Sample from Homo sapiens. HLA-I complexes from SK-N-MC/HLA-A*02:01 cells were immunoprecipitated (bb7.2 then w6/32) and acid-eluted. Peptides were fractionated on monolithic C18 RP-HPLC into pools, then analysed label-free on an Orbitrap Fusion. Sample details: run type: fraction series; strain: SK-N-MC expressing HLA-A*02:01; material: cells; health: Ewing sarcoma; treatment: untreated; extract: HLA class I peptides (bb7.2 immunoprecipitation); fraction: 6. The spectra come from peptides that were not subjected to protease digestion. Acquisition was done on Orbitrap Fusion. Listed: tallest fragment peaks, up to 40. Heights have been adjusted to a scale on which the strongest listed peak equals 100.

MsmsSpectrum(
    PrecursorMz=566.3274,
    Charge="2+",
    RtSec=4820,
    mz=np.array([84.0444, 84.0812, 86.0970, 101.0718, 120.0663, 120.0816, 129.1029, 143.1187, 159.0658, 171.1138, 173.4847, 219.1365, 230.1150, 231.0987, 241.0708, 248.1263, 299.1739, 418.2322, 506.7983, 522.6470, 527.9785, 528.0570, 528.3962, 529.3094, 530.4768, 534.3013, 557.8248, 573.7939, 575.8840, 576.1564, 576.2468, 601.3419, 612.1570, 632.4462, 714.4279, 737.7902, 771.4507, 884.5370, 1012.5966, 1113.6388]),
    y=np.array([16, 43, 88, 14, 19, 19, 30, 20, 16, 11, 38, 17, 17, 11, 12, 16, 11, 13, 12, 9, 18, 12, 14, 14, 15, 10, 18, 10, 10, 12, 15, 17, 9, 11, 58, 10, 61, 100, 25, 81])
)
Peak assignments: 884.5370 (b8) | 86.0970 (Imm-L/I) | 771.4507 (b7) | 714.4279 (b6) | 84.0812 (Imm-K-NH3) | 1012.5966 (b9) | 143.1187 (IG-CO internal) | 120.0663 (y1) | 230.1150 (y2-H2O) | 601.3419 (b5) | 248.1263 (y2) | 84.0444 (Imm-Q-NH3) | 101.0718 (Imm-Q) | 418.2322 (y4) | 506.7983 (b9(2+)) | 231.0987 (y2-NH3) | 171.1138 (IG internal) | 299.1739 (GIQ internal)
Proposed peptides:
* KIMDLIGIQT (confidence 99%)
Modifications: none
Elemental formula: C50H90N12O15S
Calculated monoisotopic mass: 1130.6369 Da
Precursor mass error: +2.9 ppm
Cleavages seen: 5 of 9
Stretches of unproven order: K1-L5